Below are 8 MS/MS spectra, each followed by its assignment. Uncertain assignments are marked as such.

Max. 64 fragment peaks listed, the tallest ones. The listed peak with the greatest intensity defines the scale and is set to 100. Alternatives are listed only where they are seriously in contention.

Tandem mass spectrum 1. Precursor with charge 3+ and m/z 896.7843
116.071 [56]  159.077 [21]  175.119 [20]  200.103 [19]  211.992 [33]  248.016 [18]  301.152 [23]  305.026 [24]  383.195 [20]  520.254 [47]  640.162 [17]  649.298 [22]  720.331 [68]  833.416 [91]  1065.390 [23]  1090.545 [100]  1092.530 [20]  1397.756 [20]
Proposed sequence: ESIAQIAAISAADEEVGSLIAEAME[Methyl]R
Assignment confidence: doubtful
Runners-up: -
Peaks accounted for:
| m/z | ion |
|---|---|
| 175.119 | y(1) |
| 520.254 | y(4) |
| 649.298 | y(5) |
| 720.331 | y(6) |
| 833.416 | y(7) |
| 1090.545 | y(10) |
| 301.152 | y(2)-17 |
| 383.195 | b(4)-18 |
| 159.077 | SA internal |
| 200.103 | AQ internal |

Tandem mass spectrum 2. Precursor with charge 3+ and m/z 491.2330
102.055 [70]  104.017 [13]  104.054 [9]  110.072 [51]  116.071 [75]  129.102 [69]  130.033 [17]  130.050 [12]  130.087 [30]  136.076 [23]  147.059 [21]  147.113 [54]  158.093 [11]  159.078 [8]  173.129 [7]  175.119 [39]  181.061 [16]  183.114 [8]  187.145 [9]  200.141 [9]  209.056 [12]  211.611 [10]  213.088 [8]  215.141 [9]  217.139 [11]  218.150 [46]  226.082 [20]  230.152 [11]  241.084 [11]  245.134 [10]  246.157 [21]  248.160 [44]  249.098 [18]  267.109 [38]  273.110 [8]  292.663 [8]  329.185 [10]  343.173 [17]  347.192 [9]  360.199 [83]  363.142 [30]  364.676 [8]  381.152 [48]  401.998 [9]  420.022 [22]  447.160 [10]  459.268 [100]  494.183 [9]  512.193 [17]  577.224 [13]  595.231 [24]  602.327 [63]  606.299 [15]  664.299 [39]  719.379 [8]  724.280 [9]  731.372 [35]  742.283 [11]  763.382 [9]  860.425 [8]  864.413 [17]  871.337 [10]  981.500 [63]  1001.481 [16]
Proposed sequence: ENNLHTVC[+71.0371]E[+14.0157]EAK
Assignment confidence: doubtful
Runners-up: -
Peaks accounted for:
| m/z | ion |
|---|---|
| 147.113 | y(1) |
| 218.150 | y(2) |
| 347.192 | y(3) |
| 664.299 | y(5) |
| 864.413 | y(7) |
| 1001.481 | y(8) |
| 129.102 | y(1)-18 |
| 130.087 | y(1)-17 |
| 200.141 | y(2)-18 |
| 329.185 | y(3)-18 |
| 226.082 | b(2)-18 |
| 102.055 | a(1) |
| 110.072 | immonium H |

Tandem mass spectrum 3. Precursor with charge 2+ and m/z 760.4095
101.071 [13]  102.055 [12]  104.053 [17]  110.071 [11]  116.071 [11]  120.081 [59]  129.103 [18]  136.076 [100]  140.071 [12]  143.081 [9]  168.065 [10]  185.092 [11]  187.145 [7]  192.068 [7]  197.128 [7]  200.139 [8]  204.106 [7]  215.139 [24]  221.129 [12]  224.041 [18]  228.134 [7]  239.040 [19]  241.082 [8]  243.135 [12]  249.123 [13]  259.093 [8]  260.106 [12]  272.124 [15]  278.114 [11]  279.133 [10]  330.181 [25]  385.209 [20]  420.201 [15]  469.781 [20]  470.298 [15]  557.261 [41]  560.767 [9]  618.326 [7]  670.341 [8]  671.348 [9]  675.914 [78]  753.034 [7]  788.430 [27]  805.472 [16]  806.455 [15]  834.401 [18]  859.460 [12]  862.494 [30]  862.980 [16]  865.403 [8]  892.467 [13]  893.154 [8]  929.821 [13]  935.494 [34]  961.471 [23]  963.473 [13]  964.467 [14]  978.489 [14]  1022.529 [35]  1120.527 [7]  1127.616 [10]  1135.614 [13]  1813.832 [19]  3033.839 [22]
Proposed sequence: AAELIYAGIVGD[Methyl]TGR
Assignment confidence: leaning
Runners-up: AAELIYAGIVGDTGR[Methyl] (doubtful)
Same sequence; the site is what is uncertain.
Peaks accounted for, taking the likeliest candidate:
| m/z | ion |
|---|---|
| 618.326 | y(6) |
| 788.430 | y(8) |
| 859.460 | y(9) |
| 1022.529 | y(10) |
| 1135.614 | y(11) |
| 143.081 | b(2) |
| 272.124 | b(3) |
| 385.209 | b(4) |
| 102.055 | immonium E |
| 136.076 | immonium Y |

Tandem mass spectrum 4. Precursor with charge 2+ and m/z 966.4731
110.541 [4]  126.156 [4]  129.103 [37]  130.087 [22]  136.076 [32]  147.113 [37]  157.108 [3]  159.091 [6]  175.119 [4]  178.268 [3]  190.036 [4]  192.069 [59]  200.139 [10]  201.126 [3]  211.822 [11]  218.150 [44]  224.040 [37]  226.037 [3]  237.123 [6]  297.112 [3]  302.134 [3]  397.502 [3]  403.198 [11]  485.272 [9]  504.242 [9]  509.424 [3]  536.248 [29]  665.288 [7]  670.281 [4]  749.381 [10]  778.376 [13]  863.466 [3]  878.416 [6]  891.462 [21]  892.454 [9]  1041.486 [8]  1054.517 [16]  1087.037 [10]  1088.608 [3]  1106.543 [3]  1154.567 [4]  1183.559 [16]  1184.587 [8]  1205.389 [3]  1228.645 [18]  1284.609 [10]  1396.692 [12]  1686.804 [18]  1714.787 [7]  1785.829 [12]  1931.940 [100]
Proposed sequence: RTYDEILYETYN[Ammonia-loss]GIAK
Assignment confidence: leaning
Runners-up: -
Peaks accounted for:
| m/z | ion |
|---|---|
| 147.113 | y(1) |
| 218.150 | y(2) |
| 485.272 | y(5) |
| 749.381 | y(7) |
| 878.416 | y(8) |
| 1041.486 | y(9) |
| 1154.567 | y(10) |
| 1396.692 | y(12) |
| 536.248 | b(4) |
| 665.288 | b(5) |
| 778.376 | b(6) |
| 891.462 | b(7) |
| 1054.517 | b(8) |
| 1183.559 | b(9) |
| 1284.609 | b(10) |
| 1714.787 | b(14) |
| 1785.829 | b(15) |
| 129.103 | y(1)-18 |
| 130.087 | y(1)-17 |
| 200.139 | y(2)-18 |
| 201.126 | y(2)-17 |
| 863.466 | a(7) |
| 1686.804 | a(14) |
| 1931.940 | parent |
| 136.076 | immonium Y |

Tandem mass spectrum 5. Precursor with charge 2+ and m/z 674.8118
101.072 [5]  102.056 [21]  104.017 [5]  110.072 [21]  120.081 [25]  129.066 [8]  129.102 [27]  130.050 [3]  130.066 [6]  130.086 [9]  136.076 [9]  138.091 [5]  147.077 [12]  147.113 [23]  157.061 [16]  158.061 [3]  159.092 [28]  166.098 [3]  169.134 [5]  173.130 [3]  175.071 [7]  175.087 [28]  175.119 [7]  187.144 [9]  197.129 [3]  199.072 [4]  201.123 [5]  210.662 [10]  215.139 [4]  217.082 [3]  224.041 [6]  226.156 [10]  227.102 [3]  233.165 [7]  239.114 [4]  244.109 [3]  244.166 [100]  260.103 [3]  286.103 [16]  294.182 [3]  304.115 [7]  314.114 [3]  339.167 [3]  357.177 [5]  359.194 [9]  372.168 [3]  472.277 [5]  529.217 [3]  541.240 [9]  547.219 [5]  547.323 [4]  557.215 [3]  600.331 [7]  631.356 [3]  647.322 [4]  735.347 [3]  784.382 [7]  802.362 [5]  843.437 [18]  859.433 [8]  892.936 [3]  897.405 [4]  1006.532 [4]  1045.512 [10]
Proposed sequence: SSEWGW[Oxidation]QIDPK
Assignment confidence: tentative
Runners-up: SSEW[Oxidation]GWQIDPK (doubtful)
Same sequence; the site is what is uncertain.
Peaks accounted for, taking the likeliest candidate:
| m/z | ion |
|---|---|
| 147.113 | y(1) |
| 244.166 | y(2) |
| 359.194 | y(3) |
| 472.277 | y(4) |
| 600.331 | y(5) |
| 859.433 | y(7) |
| 1045.512 | y(8) |
| 175.071 | b(2) |
| 304.115 | b(3) |
| 547.219 | b(5) |
| 129.102 | y(1)-18 |
| 130.086 | y(1)-17 |
| 226.156 | y(2)-18 |
| 157.061 | b(2)-18 |
| 286.103 | b(3)-18 |
| 147.077 | a(2) |
| 199.072 | SE-18 internal |
| 217.082 | SE internal |
| 244.109 | WG internal |
| 260.103 | GW[Oxidation] internal |
| 357.177 | QID internal |
| 101.072 | immonium Q |
| 102.056 | immonium E |
| 159.092 | immonium W |

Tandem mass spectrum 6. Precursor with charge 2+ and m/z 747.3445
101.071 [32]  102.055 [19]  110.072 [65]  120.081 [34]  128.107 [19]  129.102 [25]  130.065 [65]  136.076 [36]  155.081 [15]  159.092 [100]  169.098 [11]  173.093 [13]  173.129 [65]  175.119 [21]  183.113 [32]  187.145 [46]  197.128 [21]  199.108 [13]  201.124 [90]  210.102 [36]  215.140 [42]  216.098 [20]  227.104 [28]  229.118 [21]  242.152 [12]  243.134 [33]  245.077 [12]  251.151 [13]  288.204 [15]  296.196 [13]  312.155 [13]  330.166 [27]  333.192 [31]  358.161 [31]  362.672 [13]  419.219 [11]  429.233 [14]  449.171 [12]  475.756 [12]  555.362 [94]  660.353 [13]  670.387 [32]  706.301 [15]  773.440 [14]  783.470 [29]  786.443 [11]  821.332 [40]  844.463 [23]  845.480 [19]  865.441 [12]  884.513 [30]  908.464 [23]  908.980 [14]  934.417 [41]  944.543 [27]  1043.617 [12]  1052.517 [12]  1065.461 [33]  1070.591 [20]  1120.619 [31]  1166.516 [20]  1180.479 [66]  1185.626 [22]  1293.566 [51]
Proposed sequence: VTLDMLDDE[Methyl]DWK
Assignment confidence: tentative
Runners-up: VTLDMLDDED[Methyl]WK (doubtful); VTLDMLDD[Methyl]EDWK (doubtful)
Same sequence; the site is what is uncertain.
Peaks accounted for, taking the likeliest candidate:
| m/z | ion |
|---|---|
| 333.192 | y(2) |
| 706.301 | y(5) |
| 821.332 | y(6) |
| 934.417 | y(7) |
| 1065.461 | y(8) |
| 1180.479 | y(9) |
| 1293.566 | y(10) |
| 201.124 | b(2) |
| 429.233 | b(4) |
| 129.102 | y(1)-18 |
| 183.113 | b(2)-18 |
| 296.196 | b(3)-18 |
| 173.129 | a(2) |
| 312.155 | TLD-18 internal |
| 330.166 | TLD internal |
| 159.092 | immonium W |

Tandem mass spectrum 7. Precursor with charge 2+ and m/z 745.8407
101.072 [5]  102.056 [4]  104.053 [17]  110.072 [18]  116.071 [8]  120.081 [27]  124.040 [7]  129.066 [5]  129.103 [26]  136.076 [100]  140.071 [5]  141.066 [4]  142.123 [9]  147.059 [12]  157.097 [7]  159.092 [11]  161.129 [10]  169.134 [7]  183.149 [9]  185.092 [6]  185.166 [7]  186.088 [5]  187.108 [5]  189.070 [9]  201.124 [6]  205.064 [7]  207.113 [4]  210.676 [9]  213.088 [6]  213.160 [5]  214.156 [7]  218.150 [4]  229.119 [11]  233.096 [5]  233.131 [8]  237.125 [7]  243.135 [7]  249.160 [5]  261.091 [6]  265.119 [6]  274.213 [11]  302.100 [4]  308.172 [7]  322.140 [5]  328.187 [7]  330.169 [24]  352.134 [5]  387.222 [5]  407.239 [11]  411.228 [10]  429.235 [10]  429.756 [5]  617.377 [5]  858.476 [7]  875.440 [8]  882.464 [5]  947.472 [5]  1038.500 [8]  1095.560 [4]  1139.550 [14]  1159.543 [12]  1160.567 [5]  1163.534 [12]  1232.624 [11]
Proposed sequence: no confident match

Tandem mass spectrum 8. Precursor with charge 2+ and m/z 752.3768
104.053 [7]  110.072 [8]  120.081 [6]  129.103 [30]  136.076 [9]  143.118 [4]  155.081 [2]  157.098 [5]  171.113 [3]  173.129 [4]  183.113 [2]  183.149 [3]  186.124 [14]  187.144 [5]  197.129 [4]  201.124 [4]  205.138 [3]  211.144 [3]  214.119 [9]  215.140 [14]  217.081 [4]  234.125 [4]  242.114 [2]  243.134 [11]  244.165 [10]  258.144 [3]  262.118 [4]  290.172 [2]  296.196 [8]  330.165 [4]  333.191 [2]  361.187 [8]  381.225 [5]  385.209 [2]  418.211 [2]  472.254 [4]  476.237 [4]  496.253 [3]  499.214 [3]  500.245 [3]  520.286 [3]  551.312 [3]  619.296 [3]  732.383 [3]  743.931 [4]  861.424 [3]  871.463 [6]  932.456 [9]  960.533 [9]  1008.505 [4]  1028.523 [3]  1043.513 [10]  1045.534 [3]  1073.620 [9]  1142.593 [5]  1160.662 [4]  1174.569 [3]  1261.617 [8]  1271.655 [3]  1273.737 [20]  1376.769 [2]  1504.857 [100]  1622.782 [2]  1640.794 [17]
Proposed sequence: IESEIAELE[Methyl]GEE[Methyl]K
Assignment confidence: tentative
Runners-up: IESEIAELE[Methyl]GE[Methyl]EK (doubtful)
Same sequence; the site is what is uncertain.
Peaks accounted for, taking the likeliest candidate:
| m/z | ion |
|---|---|
| 290.172 | y(2) |
| 476.237 | y(4) |
| 619.296 | y(5) |
| 732.383 | y(6) |
| 861.424 | y(7) |
| 932.456 | y(8) |
| 1045.534 | y(9) |
| 1174.569 | y(10) |
| 1261.617 | y(11) |
| 243.134 | b(2) |
| 330.165 | b(3) |
| 1028.523 | b(9) |
| 129.103 | y(1)-18 |
| 215.140 | a(2) |

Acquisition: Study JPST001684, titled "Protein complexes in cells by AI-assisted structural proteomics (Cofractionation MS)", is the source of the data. The sample under study is from Bacillus subtilis subsp. subtilis str. 168. Proteolysis was carried out with trypsin. Tandem mass spectra were obtained on Q Exactive.